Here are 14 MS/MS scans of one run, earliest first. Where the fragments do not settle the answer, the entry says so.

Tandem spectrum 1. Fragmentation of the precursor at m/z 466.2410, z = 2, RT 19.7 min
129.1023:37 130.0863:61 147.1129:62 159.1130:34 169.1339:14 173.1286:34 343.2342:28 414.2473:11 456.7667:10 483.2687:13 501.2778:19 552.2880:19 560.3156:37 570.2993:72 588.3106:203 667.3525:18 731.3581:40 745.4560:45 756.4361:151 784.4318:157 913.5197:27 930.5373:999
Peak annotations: y_1-H2O at 129.1023 | y_1-NH3 at 130.0863 | y_1 at 147.1129 | a_2 at 173.1286 | y_7 at 731.3581
Best hit: SLSESSPPK
Match confidence: good, 90%
Also possible: n/a
Probable co-eluting peptide: RSLGSSPVK, charge 2, m/z 465.77; its peaks: y_3 at 343.2342 | b_4 at 414.2473 | b_5 at 501.2778 | b_6 at 588.3106 | b_8 at 784.4318

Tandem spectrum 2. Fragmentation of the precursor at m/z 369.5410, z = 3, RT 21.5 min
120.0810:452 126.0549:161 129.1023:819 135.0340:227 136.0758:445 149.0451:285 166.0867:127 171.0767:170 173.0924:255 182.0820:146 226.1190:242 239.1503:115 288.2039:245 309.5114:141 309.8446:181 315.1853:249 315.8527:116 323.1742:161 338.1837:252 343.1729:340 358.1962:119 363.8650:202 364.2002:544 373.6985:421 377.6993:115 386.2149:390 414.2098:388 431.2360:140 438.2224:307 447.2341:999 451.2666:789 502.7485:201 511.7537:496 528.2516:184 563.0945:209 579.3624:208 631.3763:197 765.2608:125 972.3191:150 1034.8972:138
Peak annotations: Imm-Y at 136.0758 | y_1 at 182.0820 | y_2 at 338.1837 | b_3 at 343.1729 | parent-NH3^3+ at 363.8650 | a_4 at 386.2149 | b_4 at 414.2098 | y_3 at 451.2666 | b_5 at 528.2516 | y_4 at 579.3624
Best hit: REGANKLRY
Match confidence: firm, 99%
Also possible: n/a

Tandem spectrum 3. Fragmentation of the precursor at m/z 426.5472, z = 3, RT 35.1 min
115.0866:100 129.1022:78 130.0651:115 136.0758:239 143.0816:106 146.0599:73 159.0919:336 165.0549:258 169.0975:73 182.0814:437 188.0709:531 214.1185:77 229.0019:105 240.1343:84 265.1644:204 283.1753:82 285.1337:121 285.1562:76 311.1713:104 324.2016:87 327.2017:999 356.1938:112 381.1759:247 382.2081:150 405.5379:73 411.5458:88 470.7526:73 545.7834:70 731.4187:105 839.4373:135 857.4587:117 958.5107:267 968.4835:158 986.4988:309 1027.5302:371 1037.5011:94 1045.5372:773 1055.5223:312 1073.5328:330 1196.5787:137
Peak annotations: Imm-W at 159.0919 | a_8 at 958.5107 | b_8-H2O at 968.4835 | b_8 at 986.4988 | a_9 at 1045.5372 | b_9-H2O at 1055.5223 | b_9 at 1073.5328
Best hit: EEIRRSSQSW
Match confidence: tentative, 60%
Also possible: n/a

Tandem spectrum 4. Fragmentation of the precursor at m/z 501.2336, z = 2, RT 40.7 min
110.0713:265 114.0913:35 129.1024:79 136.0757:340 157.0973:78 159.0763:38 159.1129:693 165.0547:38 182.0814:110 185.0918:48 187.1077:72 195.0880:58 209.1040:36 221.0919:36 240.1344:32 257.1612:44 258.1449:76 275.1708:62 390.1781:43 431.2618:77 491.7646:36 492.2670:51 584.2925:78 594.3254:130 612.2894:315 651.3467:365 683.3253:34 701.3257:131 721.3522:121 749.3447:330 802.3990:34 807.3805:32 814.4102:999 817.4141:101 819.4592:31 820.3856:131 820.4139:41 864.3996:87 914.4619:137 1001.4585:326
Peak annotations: Imm-H at 110.0713 | Imm-Y at 136.0757 | y_1 at 182.0814 | b_2 at 195.0880 | y_3 at 390.1781 | a_6 at 584.2925 | b_6 at 612.2894 | a_7 at 721.3522 | b_7 at 749.3447 | y_7 at 807.3805 | b_8 at 820.3856 | y_8 at 864.3996 | parent at 1001.4585
Best hit: HGFGNVHAY
Match confidence: firm, 99%
Also possible: n/a

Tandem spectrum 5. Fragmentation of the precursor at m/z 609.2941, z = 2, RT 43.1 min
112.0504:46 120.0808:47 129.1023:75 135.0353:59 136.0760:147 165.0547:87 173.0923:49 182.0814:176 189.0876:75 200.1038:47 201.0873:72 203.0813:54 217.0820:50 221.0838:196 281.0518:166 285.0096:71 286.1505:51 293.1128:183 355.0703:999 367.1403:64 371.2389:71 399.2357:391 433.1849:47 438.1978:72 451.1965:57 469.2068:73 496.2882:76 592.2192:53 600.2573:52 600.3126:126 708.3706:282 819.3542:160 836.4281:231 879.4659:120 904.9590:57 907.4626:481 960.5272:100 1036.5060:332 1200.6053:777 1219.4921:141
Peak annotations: Imm-Y at 136.0760 | internal AE-CO at 173.0923 | y_1 at 182.0814 | internal QA at 200.1038 | internal AE at 201.0873 | b_2 at 286.1505 | y_2-H2O at 293.1128 | a_3 at 371.2389 | b_3 at 399.2357 | internal PPDQ at 438.1978 | b_4 at 496.2882 | b_6 at 708.3706 | y_7 at 819.3542 | b_7 at 836.4281 | a_8 at 879.4659 | b_8 at 907.4626 | b_9 at 1036.5060
Best hit: RELPPDQAEY
Match confidence: firm, 99%
Also possible: n/a

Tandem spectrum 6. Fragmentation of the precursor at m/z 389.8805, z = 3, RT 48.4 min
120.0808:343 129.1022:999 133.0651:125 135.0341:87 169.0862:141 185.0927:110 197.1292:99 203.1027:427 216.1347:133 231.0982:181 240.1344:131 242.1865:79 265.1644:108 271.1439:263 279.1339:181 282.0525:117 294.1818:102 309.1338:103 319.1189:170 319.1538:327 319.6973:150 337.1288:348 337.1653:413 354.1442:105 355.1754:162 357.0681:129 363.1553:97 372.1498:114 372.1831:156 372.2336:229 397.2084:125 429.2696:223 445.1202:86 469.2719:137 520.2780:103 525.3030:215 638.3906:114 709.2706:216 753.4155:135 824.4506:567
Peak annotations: a_2 at 203.1027 | b_2 at 231.0982 | y_5^2+ at 319.6973 | y_3 at 397.2084 | y_8^2+ at 469.2719 | y_4 at 525.3030 | y_5 at 638.3906 | y_6 at 753.4155 | y_7 at 824.4506
Best hit: TEIADIKSKY
Match confidence: firm, 99%
Also possible: n/a

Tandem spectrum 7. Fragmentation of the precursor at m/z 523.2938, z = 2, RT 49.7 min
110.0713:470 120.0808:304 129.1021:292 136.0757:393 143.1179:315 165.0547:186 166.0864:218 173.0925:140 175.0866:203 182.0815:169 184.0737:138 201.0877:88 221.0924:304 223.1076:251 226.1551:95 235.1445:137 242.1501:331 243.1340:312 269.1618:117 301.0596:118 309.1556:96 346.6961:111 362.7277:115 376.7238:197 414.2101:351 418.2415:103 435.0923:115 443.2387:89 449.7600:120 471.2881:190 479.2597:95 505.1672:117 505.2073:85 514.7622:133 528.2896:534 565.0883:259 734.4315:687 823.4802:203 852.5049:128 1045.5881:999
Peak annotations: Imm-F at 120.0808 | y_1 at 166.0864 | y_2 at 223.1076 | internal LAG at 242.1501 | b_6^2+ at 376.7238 | b_3 at 414.2101 | b_6-H2O at 734.4315 | b_7 at 823.4802
Best hit: REQPKLAGF
Match confidence: firm, 99%
Also possible: n/a

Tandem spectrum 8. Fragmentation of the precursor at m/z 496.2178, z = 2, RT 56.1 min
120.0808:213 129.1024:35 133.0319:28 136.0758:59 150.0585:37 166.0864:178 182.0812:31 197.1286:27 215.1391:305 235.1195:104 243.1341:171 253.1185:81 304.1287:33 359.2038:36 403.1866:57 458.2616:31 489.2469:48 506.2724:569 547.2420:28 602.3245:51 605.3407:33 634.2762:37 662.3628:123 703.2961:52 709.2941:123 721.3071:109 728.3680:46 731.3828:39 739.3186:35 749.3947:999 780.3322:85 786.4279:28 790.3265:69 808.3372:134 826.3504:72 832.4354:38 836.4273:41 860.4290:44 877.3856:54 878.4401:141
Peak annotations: Imm-F at 120.0808 | y_1 at 166.0864 | b_2 at 235.1195 | y_2 at 253.1185 | b_3-H2O at 403.1866 | b_5-H2O at 547.2420 | b_6-H2O at 634.2762 | b_7-H2O at 721.3071 | b_7 at 739.3186 | b_8-H2O at 808.3372 | b_8 at 826.3504
Best hit: HPWGSSSSF
Match confidence: good, 90%
Also possible: n/a
Probable co-eluting peptide: LESGVPSRF, charge 2, m/z 496.27; its peaks: b_2 at 243.1341 | y_4 at 506.2724 | y_5 at 605.3407 | y_6 at 662.3628 | y_7 at 749.3947 | y_8 at 878.4401

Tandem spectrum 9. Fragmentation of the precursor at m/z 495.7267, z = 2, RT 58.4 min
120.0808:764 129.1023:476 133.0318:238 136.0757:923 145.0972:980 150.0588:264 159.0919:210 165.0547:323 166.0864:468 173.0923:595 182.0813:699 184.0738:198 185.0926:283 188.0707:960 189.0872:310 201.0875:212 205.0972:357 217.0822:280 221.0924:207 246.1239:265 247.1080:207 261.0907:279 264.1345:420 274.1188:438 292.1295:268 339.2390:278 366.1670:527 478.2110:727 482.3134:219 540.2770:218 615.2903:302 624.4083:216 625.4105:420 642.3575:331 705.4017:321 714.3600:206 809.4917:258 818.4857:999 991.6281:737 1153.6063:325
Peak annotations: y_1 at 150.0588 | a_2 at 173.0923 | b_2 at 201.0875 | y_2-H2O at 261.0907 | b_6 at 615.2903
Best hit: AETVVDPEM
Match confidence: good, 90%
Also possible: n/a

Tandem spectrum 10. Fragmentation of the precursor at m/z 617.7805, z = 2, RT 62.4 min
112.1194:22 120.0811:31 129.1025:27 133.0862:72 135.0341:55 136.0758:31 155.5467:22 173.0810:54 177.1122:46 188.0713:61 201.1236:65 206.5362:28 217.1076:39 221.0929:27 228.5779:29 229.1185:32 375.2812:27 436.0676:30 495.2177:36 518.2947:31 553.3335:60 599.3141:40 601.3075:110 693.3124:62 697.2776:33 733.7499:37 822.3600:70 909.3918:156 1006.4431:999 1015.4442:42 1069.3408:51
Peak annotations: a_2 at 201.1236 | b_2 at 229.1185 | y_8-NH3^2+ at 495.2177 | y_5 at 693.3124 | y_6 at 822.3600 | y_7 at 909.3918 | y_8 at 1006.4431
Best hit: VEPSESNMRW
Match confidence: good, 90%
Also possible: n/a

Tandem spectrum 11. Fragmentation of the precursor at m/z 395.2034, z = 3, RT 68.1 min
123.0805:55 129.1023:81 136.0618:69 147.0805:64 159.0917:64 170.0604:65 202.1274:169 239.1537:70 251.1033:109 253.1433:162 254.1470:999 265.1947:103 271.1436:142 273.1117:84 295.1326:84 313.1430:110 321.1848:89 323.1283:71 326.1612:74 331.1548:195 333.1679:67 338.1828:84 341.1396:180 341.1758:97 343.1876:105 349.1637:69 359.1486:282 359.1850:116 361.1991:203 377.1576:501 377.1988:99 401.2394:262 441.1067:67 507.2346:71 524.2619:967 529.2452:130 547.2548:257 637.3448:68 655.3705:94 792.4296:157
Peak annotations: Imm-W at 159.0917 | y_2 at 338.1828 | y_3-NH3 at 507.2346 | y_3 at 524.2619 | b_5-H2O at 529.2452 | b_5 at 547.2548 | y_4 at 637.3448
Best hit: KEMTGIWRY
Match confidence: good, 90%
Also possible: n/a

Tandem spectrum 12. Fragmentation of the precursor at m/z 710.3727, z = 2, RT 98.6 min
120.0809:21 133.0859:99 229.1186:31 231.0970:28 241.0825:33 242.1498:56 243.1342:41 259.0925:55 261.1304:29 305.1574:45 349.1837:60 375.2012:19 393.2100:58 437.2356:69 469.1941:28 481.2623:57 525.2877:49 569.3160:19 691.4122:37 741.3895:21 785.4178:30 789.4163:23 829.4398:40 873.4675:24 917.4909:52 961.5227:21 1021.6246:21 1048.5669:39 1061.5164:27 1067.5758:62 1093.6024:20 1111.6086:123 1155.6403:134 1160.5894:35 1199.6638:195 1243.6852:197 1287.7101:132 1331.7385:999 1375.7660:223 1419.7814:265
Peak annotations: Imm-F at 120.0809 | a_2 at 231.0970 | b_2-H2O at 241.0825 | y_2-H2O at 242.1498 | y_2-NH3 at 243.1342 | b_2 at 259.0925 | b_4-H2O at 469.1941 | y_6 at 691.4122 | y_9 at 1048.5669 | b_9 at 1061.5164 | b_10 at 1160.5894
Best hit: EEIDLEGKFVQL
Match confidence: good, 90%
Also possible: n/a

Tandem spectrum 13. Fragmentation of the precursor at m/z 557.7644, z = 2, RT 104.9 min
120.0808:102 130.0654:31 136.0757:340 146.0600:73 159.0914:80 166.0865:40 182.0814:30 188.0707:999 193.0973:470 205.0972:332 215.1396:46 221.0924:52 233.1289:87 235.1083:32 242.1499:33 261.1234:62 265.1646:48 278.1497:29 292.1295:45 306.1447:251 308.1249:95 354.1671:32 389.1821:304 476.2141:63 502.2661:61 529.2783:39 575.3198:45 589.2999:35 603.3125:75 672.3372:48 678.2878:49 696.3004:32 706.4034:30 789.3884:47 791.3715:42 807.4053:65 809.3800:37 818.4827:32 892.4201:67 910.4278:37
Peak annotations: Imm-Y at 136.0757 | Imm-W at 159.0914 | a_2 at 193.0973 | y_1 at 205.0972 | internal LT at 215.1396 | b_2 at 221.0924 | internal PY-CO at 233.1289 | internal QL at 242.1499 | internal PY at 261.1234 | internal YQ at 292.1295 | y_2 at 306.1447 | b_3 at 308.1249 | internal PYQ at 389.1821 | internal SPYQ at 476.2141 | internal PYQL at 502.2661 | y_4-H2O at 529.2783 | internal PYQLT at 603.3125 | b_6-H2O at 678.2878 | b_6 at 696.3004 | y_6-H2O at 789.3884 | b_7-H2O at 791.3715 | y_6 at 807.4053 | b_7 at 809.3800 | b_8-H2O at 892.4201 | b_8 at 910.4278
Best hit: GYSPYQLTW
Match confidence: firm, 99%
Also possible: n/a

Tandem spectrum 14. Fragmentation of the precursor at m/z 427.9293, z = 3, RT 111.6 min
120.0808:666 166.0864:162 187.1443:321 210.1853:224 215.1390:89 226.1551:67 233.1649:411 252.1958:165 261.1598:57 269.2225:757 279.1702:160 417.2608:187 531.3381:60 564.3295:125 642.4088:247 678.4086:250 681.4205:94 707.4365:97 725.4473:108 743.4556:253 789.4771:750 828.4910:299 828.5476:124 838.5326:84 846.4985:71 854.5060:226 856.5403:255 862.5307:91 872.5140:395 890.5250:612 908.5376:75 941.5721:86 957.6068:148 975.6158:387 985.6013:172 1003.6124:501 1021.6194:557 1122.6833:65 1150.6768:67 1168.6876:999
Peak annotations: Imm-F at 120.0808 | y_1 at 166.0864 | internal TL-CO at 187.1443 | internal TL at 215.1390 | internal PK at 226.1551 | a_2 at 233.1649 | b_2 at 261.1598 | y_2 at 279.1702 | internal FIR at 417.2608 | internal FIRF at 564.3295 | y_7-H2O at 890.5250 | y_7 at 908.5376 | a_8 at 975.6158 | b_8-H2O at 985.6013 | b_8 at 1003.6124 | y_8 at 1021.6194 | y_9-H2O at 1150.6768 | y_9 at 1168.6876
Best hit: IFIRFPKTLF
Match confidence: firm, 99%
Also possible: n/a

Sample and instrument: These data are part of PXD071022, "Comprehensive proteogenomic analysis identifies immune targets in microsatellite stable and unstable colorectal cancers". Species sampled: Homo sapiens. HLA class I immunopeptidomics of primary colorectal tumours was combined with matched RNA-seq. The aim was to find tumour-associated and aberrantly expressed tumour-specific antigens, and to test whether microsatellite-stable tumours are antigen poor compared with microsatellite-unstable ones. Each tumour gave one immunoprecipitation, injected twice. Sample conditions: material: primary tumor tissue (sigmoid colon); clinical group: colon adenocarcinoma; extract: HLA class I peptides (W6/32 immunoprecipitation). No protease step here; the peptides were measured undigested. The mass spectrometer used for acquisition was Orbitrap Ascend.